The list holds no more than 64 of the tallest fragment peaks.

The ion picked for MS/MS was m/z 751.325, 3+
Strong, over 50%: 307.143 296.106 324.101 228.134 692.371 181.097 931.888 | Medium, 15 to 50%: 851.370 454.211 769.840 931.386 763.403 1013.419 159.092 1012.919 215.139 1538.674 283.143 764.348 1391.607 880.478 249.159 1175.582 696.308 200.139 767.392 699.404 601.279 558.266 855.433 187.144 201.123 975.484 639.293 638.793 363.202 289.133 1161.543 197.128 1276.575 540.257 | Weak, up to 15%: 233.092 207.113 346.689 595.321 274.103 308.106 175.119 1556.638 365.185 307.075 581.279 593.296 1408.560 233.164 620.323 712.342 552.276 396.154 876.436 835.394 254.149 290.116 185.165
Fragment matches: y2 +C(cam)K = 307.143, y3 +F = 454.211, y4 +F = 601.279, y7 +RFA = 975.484, y9 +AD = 1161.543, y9 2+ = 581.279, y10 +D = 1276.575, y10 2+ = 638.793, y11 +D = 1391.607, y11 2+ = 696.308, y12 +F = 1538.674, y12 2+ = 769.840, y13 2+ +Y = 851.370, y14 2+ +C(cam) = 931.386, y15 2+ +Y = 1012.919, b3 +GGI = 228.134, y2-H2O = 289.133, y2-NH3 = 290.116, a3 = 200.139, y10 2+ iso1 = 639.293, y14 2+ iso1 = 931.888, y15 2+ iso1 = 1013.419
Top hit: GGIYC(cam)YFDDADRFAFFC(cam)K - very strong, 99%
Formula: C104H138N24O29S2
Explained intensity: 43%
Bonds covered: 11 of 17
Protein match: Glycogen synthase (glgA, A3DEY7)
Species: Acetivibrio thermocellus
Measured neutral mass: 2250.953 Da

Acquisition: Sample conditions: organism: SEM1b microbial consortium (Ruminiclostridium thermocellum, Coprothermobacter proteolyticus, Methanothermobacter thermautotrophicus and others); material: cells from culture; medium: spruce cellulose medium; time: 18 h. Protein digestion was performed with trypsin. Instrument: Q Exactive (fragmentation by HCD).